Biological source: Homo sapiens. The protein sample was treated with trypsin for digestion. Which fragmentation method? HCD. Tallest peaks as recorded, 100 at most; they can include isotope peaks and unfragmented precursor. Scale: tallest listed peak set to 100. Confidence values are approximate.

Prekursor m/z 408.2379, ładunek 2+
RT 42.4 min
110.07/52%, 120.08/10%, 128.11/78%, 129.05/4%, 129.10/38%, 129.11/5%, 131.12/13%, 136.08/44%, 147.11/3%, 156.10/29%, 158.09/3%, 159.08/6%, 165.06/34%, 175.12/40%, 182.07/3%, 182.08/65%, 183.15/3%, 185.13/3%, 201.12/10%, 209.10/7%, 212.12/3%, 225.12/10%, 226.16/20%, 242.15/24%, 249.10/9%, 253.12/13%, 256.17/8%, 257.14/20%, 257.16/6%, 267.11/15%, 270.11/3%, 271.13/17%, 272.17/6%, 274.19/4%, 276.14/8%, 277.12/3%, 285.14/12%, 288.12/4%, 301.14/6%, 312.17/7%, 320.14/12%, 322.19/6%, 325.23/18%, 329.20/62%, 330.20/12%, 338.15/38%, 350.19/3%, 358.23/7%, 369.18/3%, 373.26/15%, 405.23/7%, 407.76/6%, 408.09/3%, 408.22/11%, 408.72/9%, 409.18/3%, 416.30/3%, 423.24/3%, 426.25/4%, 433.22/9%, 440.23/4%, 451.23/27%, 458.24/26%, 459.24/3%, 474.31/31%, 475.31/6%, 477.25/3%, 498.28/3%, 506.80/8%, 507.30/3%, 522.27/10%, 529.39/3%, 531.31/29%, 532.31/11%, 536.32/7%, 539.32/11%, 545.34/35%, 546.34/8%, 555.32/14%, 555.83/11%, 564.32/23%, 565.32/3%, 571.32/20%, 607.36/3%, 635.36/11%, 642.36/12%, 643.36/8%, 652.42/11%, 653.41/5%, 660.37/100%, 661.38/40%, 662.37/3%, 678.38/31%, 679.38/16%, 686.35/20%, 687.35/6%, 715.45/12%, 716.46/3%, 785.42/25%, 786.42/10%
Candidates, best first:
1. [+42.0106]-IDATVVR, probability 99%
Mods: acetylation on the N-terminus; Precursor mass error: +7.8 ppm; Matched intensity: 30%; Bonds covered: 6 of 6; Source protein: CUB domain-containing protein 1 (CDCP1, Q9H5V8); Location: 167-173; Taxon: Homo sapiens; Stretches of unproven order: none
Labelled peaks:
175.12	y1 +R
274.19	y2 +V
373.26	y3 +V
474.31	y4 +T
545.34	y5 +A
660.37	y6 +D
156.10	b1 +[+42.0106]-I
271.13	b2 +D
158.09	y1-NH3
257.16	y2-NH3
642.36	y6-H2O
253.12	b2-H2O
128.11	a1
270.11	int(DAT-H2O)
288.12	int(DAT)
129.11	a1 isotope
475.31	y4 isotope
643.36	y6-H2O isotope
661.38	y6 isotope